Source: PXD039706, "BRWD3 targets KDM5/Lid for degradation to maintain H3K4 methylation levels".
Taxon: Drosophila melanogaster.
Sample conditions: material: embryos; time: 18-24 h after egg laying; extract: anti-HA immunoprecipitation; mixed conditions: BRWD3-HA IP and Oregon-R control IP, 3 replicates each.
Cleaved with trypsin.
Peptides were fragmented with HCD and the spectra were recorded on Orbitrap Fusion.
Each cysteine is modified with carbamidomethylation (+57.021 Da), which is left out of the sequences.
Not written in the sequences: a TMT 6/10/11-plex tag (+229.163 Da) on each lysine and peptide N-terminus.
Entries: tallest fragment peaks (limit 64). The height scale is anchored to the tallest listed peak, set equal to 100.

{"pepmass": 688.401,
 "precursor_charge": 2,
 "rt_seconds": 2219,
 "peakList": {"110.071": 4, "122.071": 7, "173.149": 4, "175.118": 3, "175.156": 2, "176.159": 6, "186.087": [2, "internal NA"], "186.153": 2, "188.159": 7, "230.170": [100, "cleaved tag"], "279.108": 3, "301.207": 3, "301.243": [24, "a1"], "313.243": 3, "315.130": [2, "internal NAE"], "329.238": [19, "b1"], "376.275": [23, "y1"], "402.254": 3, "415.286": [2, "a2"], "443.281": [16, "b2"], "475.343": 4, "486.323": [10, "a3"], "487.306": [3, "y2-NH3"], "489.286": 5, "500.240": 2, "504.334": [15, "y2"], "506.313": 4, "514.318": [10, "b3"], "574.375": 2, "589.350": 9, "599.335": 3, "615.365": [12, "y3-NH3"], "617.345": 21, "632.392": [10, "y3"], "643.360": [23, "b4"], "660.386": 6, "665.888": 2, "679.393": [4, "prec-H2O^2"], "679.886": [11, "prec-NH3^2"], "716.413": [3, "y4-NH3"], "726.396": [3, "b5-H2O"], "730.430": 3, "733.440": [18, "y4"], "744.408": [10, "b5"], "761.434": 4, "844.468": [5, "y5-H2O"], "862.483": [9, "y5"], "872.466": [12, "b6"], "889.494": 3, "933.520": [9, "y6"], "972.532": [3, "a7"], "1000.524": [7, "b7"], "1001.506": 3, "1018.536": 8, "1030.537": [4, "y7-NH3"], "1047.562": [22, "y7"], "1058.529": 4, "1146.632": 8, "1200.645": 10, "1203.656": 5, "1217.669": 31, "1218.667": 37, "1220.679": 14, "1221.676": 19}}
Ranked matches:
  VNAETQQK - almost certain
PTMs: only the fixed ones
Elemental formula: C53[13C]8H104N14[15N]2O19
Calculated monoisotopic mass: 1374.7873 Da
Intensity explained: 61%
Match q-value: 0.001
From protein: Aluminum tubes, isoform G (alt, Q960Y8)
Location: 465-472
Organism: Drosophila melanogaster
Cleavage: one end was not made by the enzyme
Stretches of unproven order: none